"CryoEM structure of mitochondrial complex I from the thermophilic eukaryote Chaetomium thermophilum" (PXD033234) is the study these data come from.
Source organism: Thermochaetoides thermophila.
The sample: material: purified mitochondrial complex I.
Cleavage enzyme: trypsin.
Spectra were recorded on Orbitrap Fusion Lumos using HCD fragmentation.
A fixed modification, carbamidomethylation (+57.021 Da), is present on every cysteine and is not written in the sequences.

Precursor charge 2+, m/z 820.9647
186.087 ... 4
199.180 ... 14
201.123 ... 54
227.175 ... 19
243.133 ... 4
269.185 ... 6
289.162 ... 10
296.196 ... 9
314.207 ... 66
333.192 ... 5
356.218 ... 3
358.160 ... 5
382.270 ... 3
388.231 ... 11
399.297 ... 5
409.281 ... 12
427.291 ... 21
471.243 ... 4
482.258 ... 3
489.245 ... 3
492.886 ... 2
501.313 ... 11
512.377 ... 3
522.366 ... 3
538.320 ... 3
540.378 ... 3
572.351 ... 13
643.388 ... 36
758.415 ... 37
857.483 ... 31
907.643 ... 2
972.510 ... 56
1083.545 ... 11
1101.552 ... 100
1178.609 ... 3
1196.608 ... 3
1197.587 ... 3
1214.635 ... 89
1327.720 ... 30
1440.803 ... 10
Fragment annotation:
y2 +NR	289.162
y3 +V	388.231
y4 +L	501.313
y5 +A	572.351
y6 +A	643.388
y7 +D	758.415
y8 +V	857.483
y9 +D	972.510
y10 +E	1101.552
y11 +L	1214.635
y12 +L	1327.720
y13 +L	1440.803
b2 +SI	201.123
b3 +L	314.207
b4 +L	427.291
b5 +L	540.378
y10-H2O	1083.545
b3-H2O	296.196
b4-H2O	409.281
b5-H2O	522.366
a4	399.297
a5	512.377
int(IL-CO)	199.180
int(IL)	227.175
int(LE)	243.133
int(LLE)	356.218
int(LED)	358.160
int(LLED)	471.243
Rank 1: SILLLEDVDAALVNR, 99%
Calculated monoisotopic mass: 1639.9145 Da | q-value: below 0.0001 | Species: Chaetomium thermophilum | Residues the ladder does not order: S1-I2, N14-R15